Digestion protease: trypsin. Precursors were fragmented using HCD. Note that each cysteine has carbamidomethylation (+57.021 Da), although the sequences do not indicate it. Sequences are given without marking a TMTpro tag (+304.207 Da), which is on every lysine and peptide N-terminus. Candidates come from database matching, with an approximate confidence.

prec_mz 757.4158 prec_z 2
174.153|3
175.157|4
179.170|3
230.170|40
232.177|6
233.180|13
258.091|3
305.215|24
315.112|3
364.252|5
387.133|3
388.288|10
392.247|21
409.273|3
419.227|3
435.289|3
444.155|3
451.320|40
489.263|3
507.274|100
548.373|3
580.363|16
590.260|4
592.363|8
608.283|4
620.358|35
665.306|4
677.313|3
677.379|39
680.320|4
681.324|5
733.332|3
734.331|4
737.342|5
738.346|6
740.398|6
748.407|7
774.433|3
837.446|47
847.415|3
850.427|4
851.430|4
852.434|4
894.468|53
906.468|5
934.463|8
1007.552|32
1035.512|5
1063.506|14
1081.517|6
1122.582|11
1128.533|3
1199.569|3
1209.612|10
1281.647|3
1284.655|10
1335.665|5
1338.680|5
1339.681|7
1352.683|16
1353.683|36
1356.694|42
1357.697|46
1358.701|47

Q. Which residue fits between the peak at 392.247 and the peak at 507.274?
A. The gap is 115.027, which matches aspartate (D), residue mass 115.027.

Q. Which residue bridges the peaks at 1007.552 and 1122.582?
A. The two peaks differ by 115.030; this matches aspartate (D), residue mass 115.027.

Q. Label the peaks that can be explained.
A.
451.320 → y1
580.363 → y2
740.398 → y3
837.446 → y4
419.227 → y4^2+
894.468 → y5
1007.552 → y6
1122.582 → y7
392.247 → b1
507.274 → b2
620.358 → b3
677.379 → b4
774.433 → b5
934.463 → b6
1063.506 → b7
489.263 → b2-H2O
364.252 → a1
592.363 → a3
906.468 → a6
1035.512 → a7
748.407 → precursor-H2O^2+
258.091 → int(PC)
315.112 → int(GPC)
387.133 → int(PCE)
444.155 → int(GPCE)
305.215 → cleaved tag

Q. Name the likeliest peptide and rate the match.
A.
1. SDLGPCEK 99%

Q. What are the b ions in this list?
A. b1, b2, b3, b4, b5, b6 and b7.

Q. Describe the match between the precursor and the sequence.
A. The m/z calculates to 757.4124, so the error is +4.4 ppm.

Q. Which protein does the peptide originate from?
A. Luc7-like protein 3 (LUC7L3, O95232, Homo sapiens), residues 53 to 60.

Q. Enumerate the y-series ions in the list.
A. y1, y2, y3, y4, y5, y6 and y7.